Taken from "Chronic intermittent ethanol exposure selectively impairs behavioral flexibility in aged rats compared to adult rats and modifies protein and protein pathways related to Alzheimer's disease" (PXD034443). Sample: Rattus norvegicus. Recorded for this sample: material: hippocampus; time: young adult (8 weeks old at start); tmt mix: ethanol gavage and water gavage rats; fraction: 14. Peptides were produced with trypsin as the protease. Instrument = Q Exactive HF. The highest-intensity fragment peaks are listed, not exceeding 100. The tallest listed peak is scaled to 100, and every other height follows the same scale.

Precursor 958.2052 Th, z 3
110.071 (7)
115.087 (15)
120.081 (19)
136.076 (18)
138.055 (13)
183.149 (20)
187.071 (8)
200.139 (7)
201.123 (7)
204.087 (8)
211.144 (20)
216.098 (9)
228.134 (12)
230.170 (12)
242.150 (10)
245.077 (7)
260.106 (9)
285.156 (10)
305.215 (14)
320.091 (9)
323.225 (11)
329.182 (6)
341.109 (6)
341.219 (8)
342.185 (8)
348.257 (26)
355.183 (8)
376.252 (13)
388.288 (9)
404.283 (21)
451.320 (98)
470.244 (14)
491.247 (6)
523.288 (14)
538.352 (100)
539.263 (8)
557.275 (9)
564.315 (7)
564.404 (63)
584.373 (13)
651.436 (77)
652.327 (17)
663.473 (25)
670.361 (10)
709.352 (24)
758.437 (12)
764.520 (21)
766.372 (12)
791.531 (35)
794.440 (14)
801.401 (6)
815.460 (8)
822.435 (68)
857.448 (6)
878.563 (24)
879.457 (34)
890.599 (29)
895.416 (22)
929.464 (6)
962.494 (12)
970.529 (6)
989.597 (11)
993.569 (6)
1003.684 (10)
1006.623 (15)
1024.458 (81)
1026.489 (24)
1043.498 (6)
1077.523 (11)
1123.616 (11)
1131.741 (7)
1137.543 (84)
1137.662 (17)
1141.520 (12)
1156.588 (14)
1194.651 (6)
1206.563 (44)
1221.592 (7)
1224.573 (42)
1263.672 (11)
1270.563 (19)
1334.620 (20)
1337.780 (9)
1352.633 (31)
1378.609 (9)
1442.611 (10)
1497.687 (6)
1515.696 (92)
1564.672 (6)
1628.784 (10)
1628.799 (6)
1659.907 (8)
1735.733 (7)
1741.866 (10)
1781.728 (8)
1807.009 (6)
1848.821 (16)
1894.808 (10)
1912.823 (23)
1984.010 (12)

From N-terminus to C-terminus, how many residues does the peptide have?
Residues: 19.

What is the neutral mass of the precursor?
Result 2871.594 Da; calc: (m/z − 1.00728) × 3.

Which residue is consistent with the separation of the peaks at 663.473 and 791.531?
Here the gap is 128.058, a match for glutamine (Q) with its residue mass of 128.059.

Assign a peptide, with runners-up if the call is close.
(+304.21)-QMSDEELSQYLLQLVQVLK(+304.21) (confidence 0.99)

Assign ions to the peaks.
451.32 = y1; 1515.70 = b10; 1137.54 = b7; 1024.46 = b6; 564.40 = y2; 1206.56 = b8-H2O; 1224.57 = b8; 791.53 = y4; 1352.63 = b9; 890.60 = y5; 663.47 = y3; 895.42 = b5; 1334.62 = b9-H2O; 136.08 = immonium Y; 305.22 = tag ion; 228.13 = int. VQ; 766.37 = b4; 989.60 = y14^2; 1003.68 = y6; 1741.87 = b12; 1628.78 = b11; 242.15 = int. LQ; 216.10 = int. SQ; 341.22 = int. QLV; 200.14 = int. VQ-CO; 564.32 = b2; 201.12 = int. LS; 245.08 = int. DE; 1131.74 = y7; 1497.69 = b10-H2O; 329.18 = int. LSQ